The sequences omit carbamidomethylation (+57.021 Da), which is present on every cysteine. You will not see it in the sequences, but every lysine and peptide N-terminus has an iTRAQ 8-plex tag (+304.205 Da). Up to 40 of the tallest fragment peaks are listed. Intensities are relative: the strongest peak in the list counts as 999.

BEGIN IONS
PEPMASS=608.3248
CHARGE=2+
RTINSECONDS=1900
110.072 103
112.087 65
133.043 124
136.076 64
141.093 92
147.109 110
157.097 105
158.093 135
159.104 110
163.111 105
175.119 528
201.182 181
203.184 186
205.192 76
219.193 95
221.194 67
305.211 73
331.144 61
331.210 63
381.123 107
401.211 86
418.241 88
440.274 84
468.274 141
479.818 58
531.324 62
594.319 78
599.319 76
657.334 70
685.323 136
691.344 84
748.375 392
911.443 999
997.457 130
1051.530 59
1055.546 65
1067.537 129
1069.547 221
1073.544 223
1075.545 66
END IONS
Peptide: YGCLSGVR
ID confidence: very strong, 99%
Theoretical neutral mass: 1214.6384 Da
Precursor mass error: -2.8 ppm
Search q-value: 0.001
Neutral mass: 1214.635 Da
Residues the ladder does not order: G6-V7
Annotation: y1 at 175.119, y7 at 748.375, b1 at 468.274, b3 at 685.323, y1-NH3 at 158.093, imm C(cam) at 133.043, y4 at 418.241, y4-NH3 at 401.211, y6 at 691.344, a1 at 440.274, prec-H2O^2+ at 599.319, tag ion at 305.211, a3 at 657.334, imm R-NH3 at 112.087, imm Y at 136.076, y3 at 331.210, y5 at 531.324, internal GCL at 331.144

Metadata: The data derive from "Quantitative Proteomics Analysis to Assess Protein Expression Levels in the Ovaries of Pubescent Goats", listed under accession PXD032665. The origin of the sample is Capra hircus. Experimental condition: strain: Anhui white goat; material: ovary; itraq mix: prepubertal and pubertal ovaries. The protease used was trypsin. Measured on Q Exactive HF.